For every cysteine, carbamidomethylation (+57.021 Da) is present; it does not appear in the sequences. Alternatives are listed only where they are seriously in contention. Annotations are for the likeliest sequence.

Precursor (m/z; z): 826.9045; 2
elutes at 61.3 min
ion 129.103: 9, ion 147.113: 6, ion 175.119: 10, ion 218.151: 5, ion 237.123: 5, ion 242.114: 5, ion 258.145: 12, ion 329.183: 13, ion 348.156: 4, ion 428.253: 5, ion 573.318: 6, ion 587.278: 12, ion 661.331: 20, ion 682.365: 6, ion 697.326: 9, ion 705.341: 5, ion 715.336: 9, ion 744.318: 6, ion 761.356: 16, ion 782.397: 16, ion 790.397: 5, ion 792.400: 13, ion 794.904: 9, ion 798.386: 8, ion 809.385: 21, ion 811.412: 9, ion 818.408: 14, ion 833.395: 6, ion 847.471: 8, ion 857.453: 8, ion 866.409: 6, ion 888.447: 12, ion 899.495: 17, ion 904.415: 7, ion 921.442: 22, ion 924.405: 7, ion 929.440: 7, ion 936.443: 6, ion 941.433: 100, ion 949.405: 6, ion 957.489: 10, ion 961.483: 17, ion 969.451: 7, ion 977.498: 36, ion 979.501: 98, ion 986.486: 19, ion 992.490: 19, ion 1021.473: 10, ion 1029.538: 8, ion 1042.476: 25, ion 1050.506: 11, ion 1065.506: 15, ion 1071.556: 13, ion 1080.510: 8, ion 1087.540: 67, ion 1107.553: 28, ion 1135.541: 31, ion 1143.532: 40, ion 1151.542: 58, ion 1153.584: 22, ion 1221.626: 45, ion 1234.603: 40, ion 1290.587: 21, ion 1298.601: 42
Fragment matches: 175.119 y1, 242.114 b3, 792.400 y7, 794.904 p-CH4SO²⁺, 798.386 y14²⁺, 857.453 y8-CH4SO, 904.415 y8-NH3, 921.442 y8, 986.486 y9-CH4SO, 1050.506 y9, 1087.540 y10-CH4SO, 1151.542 y10, 1234.603 y11-CH4SO, 1298.601 y11
Leading candidate: GPSLFTEETM[Oxidation]GPSKR, confident
PTMs: oxidation on M10
Molecular formula: C70H113N19O25S
Protein: Rhoptry protein ROP9 (BN1205_103560, A0A125YHP1)
Location: 125-139
Residues whose order the peaks leave open: P2-S3, T9-K14

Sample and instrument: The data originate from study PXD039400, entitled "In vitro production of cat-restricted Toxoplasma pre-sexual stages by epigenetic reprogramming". Organisms in this study: Homo sapiens and Toxoplasma gondii RH. Sample details: strain: RH AP2XII-1 mAID / AP2XI-2 mAID; material: infected human foreskin fibroblast cells; genotype: AP2XII-1 and AP2XI-2 conditional double knockdown (auxin-inducible degron); treatment: indole-3-acetic acid (AP2 depletion); time: 48 h; medium: DMEM with 10% fetal bovine serum. Protein digestion was performed with trypsin. Recorded on Q Exactive HF.